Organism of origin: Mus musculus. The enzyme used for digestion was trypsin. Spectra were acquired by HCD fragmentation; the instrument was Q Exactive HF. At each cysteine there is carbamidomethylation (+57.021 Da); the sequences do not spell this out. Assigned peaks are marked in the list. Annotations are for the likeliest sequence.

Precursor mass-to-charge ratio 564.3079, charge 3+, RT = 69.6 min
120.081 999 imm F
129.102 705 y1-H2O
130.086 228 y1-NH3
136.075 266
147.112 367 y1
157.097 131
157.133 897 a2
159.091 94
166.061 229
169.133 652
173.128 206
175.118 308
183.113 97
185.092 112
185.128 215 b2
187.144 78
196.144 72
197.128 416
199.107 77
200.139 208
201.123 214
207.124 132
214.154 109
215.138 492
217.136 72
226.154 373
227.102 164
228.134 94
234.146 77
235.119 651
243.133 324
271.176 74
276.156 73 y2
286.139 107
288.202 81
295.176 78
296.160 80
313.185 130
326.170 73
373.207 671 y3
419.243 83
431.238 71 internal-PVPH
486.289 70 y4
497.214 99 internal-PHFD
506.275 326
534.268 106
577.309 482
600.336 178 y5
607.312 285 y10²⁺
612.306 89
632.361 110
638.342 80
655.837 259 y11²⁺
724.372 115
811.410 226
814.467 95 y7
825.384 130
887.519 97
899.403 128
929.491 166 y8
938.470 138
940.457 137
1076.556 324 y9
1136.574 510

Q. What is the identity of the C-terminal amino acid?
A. Residue: lysine (K).

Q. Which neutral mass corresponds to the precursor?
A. The expression (m/z − 1.00728) × 3 evaluates to 1689.902 Da.

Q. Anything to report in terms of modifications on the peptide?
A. No, none.

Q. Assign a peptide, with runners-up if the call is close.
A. ALPVPHFDTINLPEK - 0.99
Looks chimeric with: LESPKPVESFASMLR, 3+, precursor 564.30. Ions: y1 175.118, b2 243.133, y2 288.202, y3 419.243, y4 506.275, y5 577.309, y7 811.410, y8 940.457, y10 1136.574